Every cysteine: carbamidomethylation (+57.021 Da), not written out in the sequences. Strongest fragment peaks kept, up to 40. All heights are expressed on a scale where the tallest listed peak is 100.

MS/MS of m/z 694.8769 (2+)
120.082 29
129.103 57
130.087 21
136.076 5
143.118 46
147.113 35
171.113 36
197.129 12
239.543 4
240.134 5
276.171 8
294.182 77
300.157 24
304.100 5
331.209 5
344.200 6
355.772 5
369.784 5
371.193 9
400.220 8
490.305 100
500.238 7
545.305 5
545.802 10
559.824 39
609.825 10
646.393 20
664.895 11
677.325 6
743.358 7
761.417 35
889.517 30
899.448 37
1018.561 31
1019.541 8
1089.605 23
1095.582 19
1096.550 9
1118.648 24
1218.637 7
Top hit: GLEAEKDGVPVFK (secure)
PTMs: none
Formula: C63H101N15O20
Bonds covered: 9 of 12
Protein match: Cytosolic 10-formyltetrahydrofolate dehydrogenase (ALDH1L1, O75891)
Protein positions: 43-55
Protein's organism: Homo sapiens
Neutral mass: 1387.739 Da
Order not fixed by the main ion series: G1-L2, G8-V9, P10-V11
Explained peaks:
y1 +K: 147.113
y2 +F: 294.182
y4 +PV: 490.305
y6 +GV: 646.393
y7 +D: 761.417
y8 +K: 889.517
y9 +E: 1018.561
y10 +A: 1089.605
y10 2+: 545.305
y11 +E: 1218.637
y11 2+: 609.825
b2 +GL: 171.113
b3 +E: 300.157
b4 +A: 371.193
b5 +E: 500.238
b7 +KD: 743.358
b9 +GV: 899.448
b11 +PV: 1095.582
y1-H2O: 129.103
y1-NH3: 130.087
y2-H2O: 276.171
a2: 143.118
internal-VP: 197.129
internal-PVF: 344.200
internal-KDGV: 400.220
immonium F: 120.082

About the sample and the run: Species: Homo sapiens. Precursors were fragmented using HCD.